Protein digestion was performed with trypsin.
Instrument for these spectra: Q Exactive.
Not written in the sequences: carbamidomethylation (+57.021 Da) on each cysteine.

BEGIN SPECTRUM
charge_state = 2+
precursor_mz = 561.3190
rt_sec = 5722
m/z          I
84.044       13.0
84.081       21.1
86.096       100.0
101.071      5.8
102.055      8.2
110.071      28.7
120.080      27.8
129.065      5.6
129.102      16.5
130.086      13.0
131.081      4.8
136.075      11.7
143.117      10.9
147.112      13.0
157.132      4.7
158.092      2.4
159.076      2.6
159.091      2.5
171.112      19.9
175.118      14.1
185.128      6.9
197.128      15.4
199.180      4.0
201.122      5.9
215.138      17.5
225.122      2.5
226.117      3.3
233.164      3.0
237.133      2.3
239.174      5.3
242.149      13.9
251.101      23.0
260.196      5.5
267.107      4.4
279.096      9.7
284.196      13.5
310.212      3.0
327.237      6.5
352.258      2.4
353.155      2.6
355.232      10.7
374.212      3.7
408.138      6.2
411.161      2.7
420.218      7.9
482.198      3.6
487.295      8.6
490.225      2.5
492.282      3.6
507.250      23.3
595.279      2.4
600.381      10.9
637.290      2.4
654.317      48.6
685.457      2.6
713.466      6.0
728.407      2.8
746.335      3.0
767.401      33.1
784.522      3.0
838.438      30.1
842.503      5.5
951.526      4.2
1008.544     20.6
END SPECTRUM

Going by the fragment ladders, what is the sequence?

The precursor ion at m/z 561.3190 carries charge 2+, so its neutral mass is 1120.623 Da.

From the C-terminus, the y series, with water plus one proton (19.018) as its origin:
y1 175.118: +156.100 = R
y(n) 420.218: +245.100 = possibly M + N
y(n) 507.250: +87.032 = S
y(n) 654.317: +147.067 = F
y(n) 767.401: +113.084 = L/I
y(n) 838.438: +71.037 = A
y(n) 951.526: +113.088 = L/I
y(n) 1008.544: +57.018 = G
Whole peptide (MH+) minus the last y ion: 113.09 = L/I

Here is the b series, read from the N-terminus and starting from a proton (1.007):
b2 171.112: +170.105 = possibly A + V, or G + L/I
b3 284.196: +113.084 = L/I
b4 355.232: +71.036 = A

Together the steps give LGLALFS[245.100 Da]R, with each open stretch written as its mass. Mass does not tell L from I, so L stands for either.

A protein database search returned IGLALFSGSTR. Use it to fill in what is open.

GST accounts for the 245.100 gap (calc. 245.101).
Peptide mass: 1120.624 Da (calculated).

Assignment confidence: 0.99
Peak labels: 86.096 = imm L/I, 120.080 = imm F, 143.117 = a2, 157.132 = int(LA-CO), 158.092 = y1-NH3, 171.112 = b2, 175.118 = y1, 185.128 = int(LA), 242.149 = int(GLA), 284.196 = b3, 327.237 = a4, 355.232 = b4, 420.218 = y4, 490.225 = y5-NH3, 507.250 = y5, 637.290 = y6-NH3, 654.317 = y6, 767.401 = y7, 838.438 = y8, 951.526 = y9, 1008.544 = y10